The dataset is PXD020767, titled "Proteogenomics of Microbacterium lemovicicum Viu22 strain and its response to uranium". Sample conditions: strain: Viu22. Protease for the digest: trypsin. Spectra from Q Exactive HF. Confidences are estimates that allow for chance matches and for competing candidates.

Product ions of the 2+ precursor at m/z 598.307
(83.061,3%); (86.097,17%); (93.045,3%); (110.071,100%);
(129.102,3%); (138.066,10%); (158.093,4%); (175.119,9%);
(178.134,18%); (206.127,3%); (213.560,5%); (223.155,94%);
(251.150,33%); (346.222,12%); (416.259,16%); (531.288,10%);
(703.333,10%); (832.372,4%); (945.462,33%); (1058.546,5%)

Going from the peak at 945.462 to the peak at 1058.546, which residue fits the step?
For a gap of 113.084, the match is leucine or isoleucine (L/I), with residue mass 113.084.

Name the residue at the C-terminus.
Arginine (R)

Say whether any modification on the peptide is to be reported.
Modifications to report: none.

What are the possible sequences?
HILEGDDIAGR
Probability: 0.99
Other contenders: -

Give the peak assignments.
175.12 -> y1, 416.26 -> y4, 531.29 -> y5, 703.33 -> y7, 832.37 -> y8, 945.46 -> y9, 1058.55 -> y10, 251.15 -> b2, 158.09 -> y1-17, 346.22 -> b3-18, 223.16 -> a2, 86.10 -> imm(L/I), 110.07 -> imm(H)

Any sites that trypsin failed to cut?
None present.